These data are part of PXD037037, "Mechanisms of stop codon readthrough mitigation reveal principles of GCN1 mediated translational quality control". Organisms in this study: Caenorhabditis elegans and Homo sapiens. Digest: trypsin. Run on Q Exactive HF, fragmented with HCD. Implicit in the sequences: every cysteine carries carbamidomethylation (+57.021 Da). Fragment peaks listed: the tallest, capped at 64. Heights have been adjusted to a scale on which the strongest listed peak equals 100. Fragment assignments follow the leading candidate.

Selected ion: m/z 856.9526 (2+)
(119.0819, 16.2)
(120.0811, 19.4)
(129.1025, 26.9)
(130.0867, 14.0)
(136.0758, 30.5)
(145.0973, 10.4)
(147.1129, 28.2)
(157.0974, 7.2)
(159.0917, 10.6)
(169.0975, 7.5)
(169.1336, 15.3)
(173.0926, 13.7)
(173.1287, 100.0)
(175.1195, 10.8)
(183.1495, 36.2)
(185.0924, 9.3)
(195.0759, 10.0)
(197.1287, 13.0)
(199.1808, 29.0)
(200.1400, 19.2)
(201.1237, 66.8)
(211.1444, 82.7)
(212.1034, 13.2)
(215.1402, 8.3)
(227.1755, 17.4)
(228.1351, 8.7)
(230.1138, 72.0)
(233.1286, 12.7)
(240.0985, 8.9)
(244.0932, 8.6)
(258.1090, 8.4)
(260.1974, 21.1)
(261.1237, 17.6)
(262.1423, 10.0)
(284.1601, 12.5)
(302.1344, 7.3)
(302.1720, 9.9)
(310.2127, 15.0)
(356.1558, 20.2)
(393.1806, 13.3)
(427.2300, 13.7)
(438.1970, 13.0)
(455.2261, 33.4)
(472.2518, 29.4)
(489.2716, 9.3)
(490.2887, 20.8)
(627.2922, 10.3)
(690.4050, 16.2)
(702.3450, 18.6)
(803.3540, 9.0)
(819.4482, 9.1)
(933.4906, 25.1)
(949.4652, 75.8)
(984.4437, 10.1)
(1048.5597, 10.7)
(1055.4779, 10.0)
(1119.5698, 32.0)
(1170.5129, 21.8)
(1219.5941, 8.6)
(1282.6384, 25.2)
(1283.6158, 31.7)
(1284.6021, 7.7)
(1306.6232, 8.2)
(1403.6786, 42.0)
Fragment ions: [(120.0811, "F immonium"), (129.1025, "y1-H2O"), (130.0867, "y1-NH3"), (147.1129, "y1"), (183.1495, "a2"), (211.1444, "b2"), (262.1423, "y2"), (284.1601, "internal VPS"), (310.2127, "b3"), (356.1558, "internal PSGN"), (455.2261, "internal PSGNV"), (489.2716, "y4"), (702.3450, "y13++"), (949.4652, "y8"), (1219.5941, "y11"), (1306.6232, "y12"), (1403.6786, "y13")]
Possible sequences:
  LPVPSGNVPTFDNLDK	very high, 99%
Calculated mass: 1711.8781 Da
Matched intensity: 34%
Cleavages seen: 8 of 15
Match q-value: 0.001
Protein match: WSN domain-containing protein (moa-1, C3JXD8)
Position in protein: 391-406
Protein's organism: Caenorhabditis elegans
Residues the ladder does not order: L1-P2, G6-V8, P9-D12, N13-L14
Probable second peptide in the scan: TAEQLDAELDAYMSR [z=2] - b2 173.0926, y1 175.1195, b3 302.1344, y5 627.2922, y8 984.4437, y9 1055.4779, y10 1170.5129